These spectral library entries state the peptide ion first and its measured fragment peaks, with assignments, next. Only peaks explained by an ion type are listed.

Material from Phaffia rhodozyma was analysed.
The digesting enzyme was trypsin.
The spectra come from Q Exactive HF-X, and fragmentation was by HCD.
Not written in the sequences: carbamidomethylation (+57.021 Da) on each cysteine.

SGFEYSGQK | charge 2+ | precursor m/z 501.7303
117.066		9 (a2)
120.081		100 (imm(F))
129.102		75 (y1-H2O)
130.086		7 (y1-NH3)
136.076		9 (imm(Y))
145.061		12 (b2)
147.113		14 (y1)
257.160		5 (y2-H2O)
258.145		10 (y2-NH3)
273.119		9 (int. SGQ)
274.119		3 (b3-H2O)
275.171		6 (y2)
292.129		11 (b3)
315.166		4 (y3-NH3)
332.193		24 (y3)
419.224		37 (y4)
436.182		3 (int. YSGQ)
564.278		3 (y5-H2O)
582.288		49 (y5)
693.320		14 (y6-H2O)
711.330		45 (y6)
858.398		13 (y7)
915.421		8 (y8)
Conf.: confident

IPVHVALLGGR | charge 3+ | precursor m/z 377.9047
110.072		50 (imm(H))
158.092		8 (y1-NH3)
175.119		24 (y1)
183.149		8 (a2)
272.135		13 (y3-NH3)
289.162		70 (y3)
309.192		6 (b6++)
334.188		37 (int. PVH)
402.245		55 (y4)
411.750		88 (y8++)
433.255		17 (int. PVHV)
447.271		15 (b4)
504.293		23 (int. PVHVA)
509.812		18 (y10++)
515.330		37 (y5)
586.367		100 (y6)
617.377		26 (b6)
685.435		67 (y7)
822.492		26 (y8)
Conf.: confident

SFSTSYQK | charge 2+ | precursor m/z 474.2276
120.081		17 (imm(F))
129.102		6 (y1-H2O)
130.086		2 (y1-NH3)
136.076		3 (imm(Y))
147.113		4 (y1)
171.076		2 (int. ST-H2O)
189.087		2 (int. ST)
207.113		100 (a2)
223.108		2 (int. SY-CO)
235.108		15 (b2)
251.103		2 (int. SY)
257.161		4 (y2-H2O)
258.108		4 (int. STS-H2O)
258.145		7 (y2-NH3)
275.171		6 (y2)
276.119		2 (int. STS)
292.129		3 (int. YQ)
304.129		1 (b3-H2O)
322.140		1 (b3)
379.160		2 (int. SYQ)
438.234		5 (y3)
525.266		8 (y4)
626.314		8 (y5)
695.333		3 (y6-H2O)
696.324		2 (y6-NH3)
713.346		47 (y6)
Conf.: confident

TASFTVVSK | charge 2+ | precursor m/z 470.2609
120.081		15 (imm(F))
129.102		7 (y1-H2O)
130.086		10 (y1-NH3)
145.097		100 (a2)
147.113		8 (y1)
159.076		2 (int. AS)
173.092		47 (b2)
173.128		2 (int. TV-CO)
187.108		5 (int. VS)
201.123		3 (int. TV)
207.113		9 (int. SF-CO)
216.134		4 (y2-H2O)
221.128		2 (int. FT-CO)
234.145		19 (y2)
235.108		4 (int. SF)
242.113		4 (b3-H2O)
249.123		2 (int. FT)
260.124		5 (b3)
300.192		2 (int. TVV)
318.145		9 (int. SFT-H2O)
330.181		3 (int. FTV-H2O)
333.213		20 (y3)
336.155		9 (int. SFT)
348.191		2 (int. FTV)
375.213		9 (y7-H2O++)
410.731		2 (y8-H2O++)
432.281		7 (y4)
435.223		11 (int. SFTV)
461.258		2 (prec-H2O++)
533.329		18 (y5)
680.397		12 (y6)
749.421		4 (y7-H2O)
767.429		49 (y7)
820.455		2 (y8-H2O)
838.466		7 (y8)
Conf.: confident

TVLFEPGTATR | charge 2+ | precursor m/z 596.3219
120.081		14 (imm(F))
145.097		3 (int. TA-CO)
155.081		2 (int. PG)
158.092		3 (y1-NH3)
173.092		3 (int. TA)
173.128		81 (a2)
175.119		17 (y1)
183.113		14 (b2-H2O)
201.123		65 (b2)
233.165		22 (int. LF-CO)
261.160		20 (int. LF)
277.118		6 (int. FE)
296.196		3 (b3-H2O)
301.667		7 (y6++)
314.207		18 (b3)
347.204		3 (y3)
374.170		7 (int. FEP)
390.202		5 (int. LFE)
431.192		7 (int. FEPG)
448.252		2 (y4)
461.277		2 (b4)
505.273		4 (y5)
584.315		2 (y6-H2O)
585.302		5 (y6-NH3)
587.323		12 (prec-H2O++)
587.821		13 (prec-H2O++ isotope)
602.325		100 (y6)
713.355		4 (y7-H2O)
731.368		26 (y7)
878.436		41 (y8)
991.520		41 (y9)
Conf.: confident